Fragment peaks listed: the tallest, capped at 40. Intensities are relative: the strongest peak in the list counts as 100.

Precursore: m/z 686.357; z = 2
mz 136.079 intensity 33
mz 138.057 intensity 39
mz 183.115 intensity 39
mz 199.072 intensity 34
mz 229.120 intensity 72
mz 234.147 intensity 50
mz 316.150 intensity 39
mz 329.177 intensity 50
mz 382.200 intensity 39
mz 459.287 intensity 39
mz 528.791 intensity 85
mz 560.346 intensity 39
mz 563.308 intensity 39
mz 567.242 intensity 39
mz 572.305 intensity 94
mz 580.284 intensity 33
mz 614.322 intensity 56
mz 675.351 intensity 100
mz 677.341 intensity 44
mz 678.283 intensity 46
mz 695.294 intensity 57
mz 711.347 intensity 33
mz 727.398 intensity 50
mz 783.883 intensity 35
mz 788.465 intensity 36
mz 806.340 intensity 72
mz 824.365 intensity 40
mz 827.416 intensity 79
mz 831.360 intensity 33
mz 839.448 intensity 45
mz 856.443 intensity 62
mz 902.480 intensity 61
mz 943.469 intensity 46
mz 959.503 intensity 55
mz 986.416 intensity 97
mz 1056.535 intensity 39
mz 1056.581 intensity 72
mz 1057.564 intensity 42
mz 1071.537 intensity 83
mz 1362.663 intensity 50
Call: LDSPGNLDTLQAK
ID confidence: 99%
Chemical formula: C58H98N16O22 | Intensity explained: 36% | Protein: Paired mesoderm homeobox protein 1 (PRRX1, P54821) | Location: 19-31 | Organism: Homo sapiens | Neutral mass: 1370.699 Da
Assignments:
229.120 b2
316.150 b3
329.177 y3-NH3
459.287 y4
528.791 y10²⁺
560.346 y5
563.308 y11-H2O²⁺
567.242 b6-NH3
572.305 y11²⁺
677.341 parent-H2O²⁺
788.465 y7
902.480 y8
959.503 y9
1056.581 y10

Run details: This sample is of Homo sapiens origin. Digestion enzyme: trypsin. The instrument used was TripleTOF 5600.